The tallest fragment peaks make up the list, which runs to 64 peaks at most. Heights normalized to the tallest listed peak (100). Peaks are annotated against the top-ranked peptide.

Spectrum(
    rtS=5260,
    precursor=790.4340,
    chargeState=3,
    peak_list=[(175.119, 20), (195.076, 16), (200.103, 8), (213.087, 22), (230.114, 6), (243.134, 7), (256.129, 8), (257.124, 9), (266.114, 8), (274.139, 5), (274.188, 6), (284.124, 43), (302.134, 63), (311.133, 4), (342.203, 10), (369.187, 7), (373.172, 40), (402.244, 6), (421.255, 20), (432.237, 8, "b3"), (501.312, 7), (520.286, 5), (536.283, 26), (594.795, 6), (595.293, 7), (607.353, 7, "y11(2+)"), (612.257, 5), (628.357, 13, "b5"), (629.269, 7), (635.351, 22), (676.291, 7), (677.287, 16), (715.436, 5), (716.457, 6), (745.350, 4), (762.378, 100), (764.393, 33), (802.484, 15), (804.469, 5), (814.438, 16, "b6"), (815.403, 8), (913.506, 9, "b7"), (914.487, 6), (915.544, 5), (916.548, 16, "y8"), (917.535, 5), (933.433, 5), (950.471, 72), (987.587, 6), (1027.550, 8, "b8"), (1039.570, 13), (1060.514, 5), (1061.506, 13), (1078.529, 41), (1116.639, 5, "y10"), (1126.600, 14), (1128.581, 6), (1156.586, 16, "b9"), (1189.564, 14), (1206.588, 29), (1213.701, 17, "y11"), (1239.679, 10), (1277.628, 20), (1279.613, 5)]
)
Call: RFQPVWVNEPSIEETIAILK [high]
Mods: none
Formula: C110H173N27O31
Mass error: +0.5 ppm
Bonds covered: 8 of 19
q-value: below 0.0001
Taxon: Ectocarpus siliculosus
Observed mass: 2368.280 Da
Order taken from the database: R1-Q3, P4-V5, S11-I12, E13-K20

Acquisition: Organism of origin: Ectocarpus siliculosus. Sample conditions: strain: Ec32; material: histones from isolated nuclei; extract: acid-extracted histones, SDS-PAGE gel band, protease digest. Digestion: trypsin. The instrument was Q Exactive HF-X, and the fragmentation method was HCD.